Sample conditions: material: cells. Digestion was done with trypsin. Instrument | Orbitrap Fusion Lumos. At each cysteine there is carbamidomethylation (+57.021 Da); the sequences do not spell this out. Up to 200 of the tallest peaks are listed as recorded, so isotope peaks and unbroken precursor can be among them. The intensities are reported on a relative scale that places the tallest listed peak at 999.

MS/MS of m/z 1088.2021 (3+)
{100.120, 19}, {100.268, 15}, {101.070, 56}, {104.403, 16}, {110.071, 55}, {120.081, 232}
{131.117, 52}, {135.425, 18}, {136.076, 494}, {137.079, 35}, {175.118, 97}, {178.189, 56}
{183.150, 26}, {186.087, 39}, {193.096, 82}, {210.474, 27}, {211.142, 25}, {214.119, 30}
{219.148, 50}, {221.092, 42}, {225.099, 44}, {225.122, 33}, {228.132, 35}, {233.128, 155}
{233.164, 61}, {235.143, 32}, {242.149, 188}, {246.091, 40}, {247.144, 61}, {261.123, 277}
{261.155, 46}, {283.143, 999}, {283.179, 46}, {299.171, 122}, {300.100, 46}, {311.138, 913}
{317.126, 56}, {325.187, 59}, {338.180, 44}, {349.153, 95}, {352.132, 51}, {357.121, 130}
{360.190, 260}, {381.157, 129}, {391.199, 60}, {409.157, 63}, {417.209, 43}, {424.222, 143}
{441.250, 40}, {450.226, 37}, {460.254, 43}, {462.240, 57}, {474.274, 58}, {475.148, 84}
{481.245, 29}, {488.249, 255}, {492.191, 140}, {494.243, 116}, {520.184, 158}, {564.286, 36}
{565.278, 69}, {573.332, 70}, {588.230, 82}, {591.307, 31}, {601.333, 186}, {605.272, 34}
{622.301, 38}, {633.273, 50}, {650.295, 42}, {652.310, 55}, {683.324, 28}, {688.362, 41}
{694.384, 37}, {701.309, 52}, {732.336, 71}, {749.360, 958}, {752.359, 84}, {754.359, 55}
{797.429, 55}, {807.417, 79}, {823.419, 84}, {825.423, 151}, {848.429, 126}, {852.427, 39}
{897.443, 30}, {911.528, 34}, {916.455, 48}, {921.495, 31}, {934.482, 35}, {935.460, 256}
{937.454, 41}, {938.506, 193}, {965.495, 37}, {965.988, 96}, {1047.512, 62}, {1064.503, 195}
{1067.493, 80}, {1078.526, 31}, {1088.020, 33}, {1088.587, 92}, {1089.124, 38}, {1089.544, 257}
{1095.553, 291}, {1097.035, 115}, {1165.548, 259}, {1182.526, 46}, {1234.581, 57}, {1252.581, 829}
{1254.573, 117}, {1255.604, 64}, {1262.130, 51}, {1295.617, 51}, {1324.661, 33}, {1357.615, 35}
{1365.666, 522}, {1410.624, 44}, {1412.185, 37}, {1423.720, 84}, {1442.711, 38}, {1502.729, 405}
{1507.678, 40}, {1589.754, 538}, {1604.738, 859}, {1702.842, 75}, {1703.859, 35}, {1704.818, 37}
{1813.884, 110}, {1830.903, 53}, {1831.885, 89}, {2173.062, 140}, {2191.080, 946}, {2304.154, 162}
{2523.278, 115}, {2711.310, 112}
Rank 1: YFLQGMGYIPYVQLSHLSTESVPSASMTR
Confidence: 0.99
Other contenders: none in contention
Chemical formula: C147H224N36O44S2
Error: +0.2 ppm
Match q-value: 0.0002
Observed mass: 3261.584 Da
Order not shown by the fragments: Y1-F2, G5-M6, G7-I9, P10-Y11, S26-T28
Fragment assignments:
101.07 → Imm-Q
110.07 → Imm-H
120.08 → Imm-F
136.08 → Imm-Y
137.08 → Imm-Y M+1
175.12 → y1
183.15 → int IP-CO
186.09 → int QG
193.10 → int GY-CO
211.14 → int IP
221.09 → int GY
225.10 → int SH
228.13 → int VQ
233.13 → int PY-CO
242.15 → int LQ
246.09 → int GMG
261.12 → int PY
283.14 → y5++
299.17 → int LQG
311.14 → b2
317.13 → int QGM
338.18 → int LSH
352.13 → int MGY
360.19 → int PYV
391.20 → int YVQ
409.16 → int GMGY
424.22 → b3
488.25 → int PYVQ
494.24 → y4
565.28 → y5
601.33 → int PYVQL
652.31 → y6
688.36 → int PYVQLS
732.34 → y7-NH3
749.36 → y7
848.43 → y8
935.46 → y9
965.50 → y18++
1064.50 → y10
1095.55 → y20++
1165.55 → y11
1234.58 → y12-H2O
1252.58 → y12
1262.13 → y23++
1365.67 → y13
1502.73 → y14
1589.75 → y15
1702.84 → y16
1703.86 → y16 M+1
1813.88 → y17-NH3
1830.90 → y17
2173.06 → y20-NH3
2523.28 → y23
2711.31 → y25